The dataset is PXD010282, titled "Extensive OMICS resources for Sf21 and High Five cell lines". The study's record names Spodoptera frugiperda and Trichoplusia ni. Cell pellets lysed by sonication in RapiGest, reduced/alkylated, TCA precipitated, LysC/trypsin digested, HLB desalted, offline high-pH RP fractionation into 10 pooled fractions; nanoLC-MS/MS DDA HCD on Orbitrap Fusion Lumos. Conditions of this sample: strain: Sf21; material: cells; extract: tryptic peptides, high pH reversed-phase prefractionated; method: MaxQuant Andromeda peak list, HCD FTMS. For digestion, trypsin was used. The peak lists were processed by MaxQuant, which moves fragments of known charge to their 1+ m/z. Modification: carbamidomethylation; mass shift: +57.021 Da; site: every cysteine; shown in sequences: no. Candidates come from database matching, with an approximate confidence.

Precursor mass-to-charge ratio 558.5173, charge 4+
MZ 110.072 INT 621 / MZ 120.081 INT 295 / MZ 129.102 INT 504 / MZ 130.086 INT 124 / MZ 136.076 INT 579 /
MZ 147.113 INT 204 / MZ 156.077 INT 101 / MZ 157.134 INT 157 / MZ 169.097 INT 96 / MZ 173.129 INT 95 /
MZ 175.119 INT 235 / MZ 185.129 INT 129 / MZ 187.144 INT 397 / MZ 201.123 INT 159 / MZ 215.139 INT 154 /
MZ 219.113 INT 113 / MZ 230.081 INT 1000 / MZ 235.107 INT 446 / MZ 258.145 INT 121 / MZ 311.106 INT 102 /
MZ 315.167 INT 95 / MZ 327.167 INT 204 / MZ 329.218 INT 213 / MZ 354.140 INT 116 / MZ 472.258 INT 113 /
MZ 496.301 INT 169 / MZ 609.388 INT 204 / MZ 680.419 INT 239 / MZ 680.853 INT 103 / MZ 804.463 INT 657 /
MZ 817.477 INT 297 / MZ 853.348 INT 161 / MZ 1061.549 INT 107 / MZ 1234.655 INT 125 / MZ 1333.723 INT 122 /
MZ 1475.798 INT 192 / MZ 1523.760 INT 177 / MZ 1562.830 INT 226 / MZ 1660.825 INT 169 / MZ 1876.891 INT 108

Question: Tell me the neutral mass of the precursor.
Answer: 2230.040 Da, found by subtracting 1.00728 from the m/z and multiplying the difference by 4.

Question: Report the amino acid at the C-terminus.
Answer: Residue: arginine (R).

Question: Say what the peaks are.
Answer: 175.119 = y1, 496.301 = y4, 609.388 = y5, 680.419 = y6, 817.477 = y7, 1061.549 = y9, 680.853 = y12²⁺, 1523.760 = y13, 1660.825 = y14, 1876.891 = y16, 853.348 = b8-H2O, 258.145 = int(GVT), 354.140 = int(TDH), 110.072 = imm H, 136.076 = imm Y

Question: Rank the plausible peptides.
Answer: [-17.0265]-QSGVTDHYALDDEHALHLAR
Conf.: firm, 99%

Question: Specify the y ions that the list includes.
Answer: y1, y4, y5, y6, y7, y9, y12, y13, y14 and y16.

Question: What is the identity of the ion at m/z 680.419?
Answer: The signal at m/z 680.419 corresponds to y6, namely the last 6 residues (ALHLAR), charge 1+.